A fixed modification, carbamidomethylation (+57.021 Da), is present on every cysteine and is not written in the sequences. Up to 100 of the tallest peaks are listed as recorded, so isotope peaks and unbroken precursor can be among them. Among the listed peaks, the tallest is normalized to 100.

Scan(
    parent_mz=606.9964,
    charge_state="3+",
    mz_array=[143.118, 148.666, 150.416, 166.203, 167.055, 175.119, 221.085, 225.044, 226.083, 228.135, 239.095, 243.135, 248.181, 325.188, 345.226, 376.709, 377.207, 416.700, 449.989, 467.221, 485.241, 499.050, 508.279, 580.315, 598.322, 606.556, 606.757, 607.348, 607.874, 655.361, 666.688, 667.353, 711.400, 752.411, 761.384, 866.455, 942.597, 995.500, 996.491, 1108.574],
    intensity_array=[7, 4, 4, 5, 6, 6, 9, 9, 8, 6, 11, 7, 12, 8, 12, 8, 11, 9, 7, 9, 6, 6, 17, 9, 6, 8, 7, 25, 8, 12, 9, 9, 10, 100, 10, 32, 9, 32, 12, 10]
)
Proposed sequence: EAGIGGIILENPFYGLR (99%)
Modifications: none; Chemical formula: C84H131N21O24; Theoretical neutral mass: 1817.9676 Da; Precursor error: -0.1 ppm; Bond coverage: 9 of 16; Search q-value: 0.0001; Observed mass: 1817.967 Da; Order not fixed by the main ion series: E1-G6, F13-Y14, G15-L16
Peak labels: 175.119 -> y1, 228.135 -> GIG internal, 243.135 -> LE internal, 345.226 -> y3, 376.709 -> y6(2+), 467.221 -> b6-H2O, 485.241 -> b6, 580.315 -> b7-H2O, 598.322 -> b7, 655.361 -> y5, 711.400 -> b8, 752.411 -> y6, 866.455 -> y7, 995.500 -> y8, 1108.574 -> y9

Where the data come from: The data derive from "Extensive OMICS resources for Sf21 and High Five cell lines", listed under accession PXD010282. Organisms in this study: Spodoptera frugiperda and Trichoplusia ni. The peptides come from proteins digested with trypsin. Processing: isotope clusters collapsed and converted to charge 1; other peaks left as measured.